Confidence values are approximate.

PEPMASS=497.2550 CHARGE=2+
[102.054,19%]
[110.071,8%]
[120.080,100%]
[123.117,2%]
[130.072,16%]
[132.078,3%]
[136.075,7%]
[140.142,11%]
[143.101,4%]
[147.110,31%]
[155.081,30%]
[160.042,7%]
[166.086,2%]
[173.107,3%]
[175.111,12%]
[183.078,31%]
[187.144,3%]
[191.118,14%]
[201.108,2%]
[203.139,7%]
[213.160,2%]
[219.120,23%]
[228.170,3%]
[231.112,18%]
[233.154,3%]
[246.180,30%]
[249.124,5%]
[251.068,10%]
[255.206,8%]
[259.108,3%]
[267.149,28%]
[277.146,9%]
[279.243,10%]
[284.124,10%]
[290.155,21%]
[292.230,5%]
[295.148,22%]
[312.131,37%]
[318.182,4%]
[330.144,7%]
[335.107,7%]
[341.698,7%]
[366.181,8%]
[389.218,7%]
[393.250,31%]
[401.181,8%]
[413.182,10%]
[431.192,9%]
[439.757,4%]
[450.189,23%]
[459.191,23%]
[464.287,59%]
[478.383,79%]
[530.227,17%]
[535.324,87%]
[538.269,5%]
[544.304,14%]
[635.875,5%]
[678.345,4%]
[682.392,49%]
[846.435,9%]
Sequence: [Gln->pyro-Glu]-QAEFAAFVK 0.99
Mods: cyclisation to pyroglutamate on the N-terminus
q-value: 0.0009
Protein match: Salivary lipocalin (HPBE_LOCUS12872, A0A183FWN8)
Protein positions: 27-35
Taxon: Heligmosomoides polygyrus
Precursor neutral mass: 992.495 Da
Order not shown by the fragments: Q1-A2
Peak labels:
[102.054,19%] [Imm-E]
[110.071,8%] [?]
[120.080,100%] [Imm-F]
[123.117,2%] [?]
[130.072,16%] [?]
[132.078,3%] [?]
[136.075,7%] [?]
[140.142,11%] [?]
[143.101,4%] [?]
[147.110,31%] [y1]
[155.081,30%] [a2]
[160.042,7%] [?]
[166.086,2%] [?]
[173.107,3%] [?]
[175.111,12%] [?]
[183.078,31%] [b2]
[187.144,3%] [?]
[191.118,14%] [?]
[201.108,2%] [?]
[203.139,7%] [?]
[213.160,2%] [?]
[219.120,23%] [?]
[228.170,3%] [y2-H2O]
[231.112,18%] [?]
[233.154,3%] [?]
[246.180,30%] [y2]
[249.124,5%] [?]
[251.068,10%] [?]
[255.206,8%] [?]
[259.108,3%] [?]
[267.149,28%] [?]
[277.146,9%] [?]
[279.243,10%] [?]
[284.124,10%] [a3]
[290.155,21%] [?]
[292.230,5%] [?]
[295.148,22%] [?]
[312.131,37%] [?]
[318.182,4%] [internal AFV]
[330.144,7%] [?]
[335.107,7%] [?]
[341.698,7%] [y6++]
[366.181,8%] [?]
[389.218,7%] [internal AAFV]
[393.250,31%] [y3]
[401.181,8%] [?]
[413.182,10%] [?]
[431.192,9%] [a4]
[439.757,4%] [?]
[450.189,23%] [?]
[459.191,23%] [b4]
[464.287,59%] [y4]
[478.383,79%] [?]
[530.227,17%] [b5]
[535.324,87%] [y5]
[538.269,5%] [?]
[544.304,14%] [?]
[635.875,5%] [?]
[678.345,4%] [?]
[682.392,49%] [y6]
[846.435,9%] [?]

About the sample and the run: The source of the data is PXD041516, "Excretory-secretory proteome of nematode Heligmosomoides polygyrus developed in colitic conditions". The sample derives from Heligmosomoides polygyrus bakeri. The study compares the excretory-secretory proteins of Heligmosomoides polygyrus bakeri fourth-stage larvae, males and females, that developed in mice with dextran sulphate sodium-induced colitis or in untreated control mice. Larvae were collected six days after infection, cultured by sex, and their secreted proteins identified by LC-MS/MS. Digest: trypsin. These spectra were measured on LTQ Orbitrap Elite.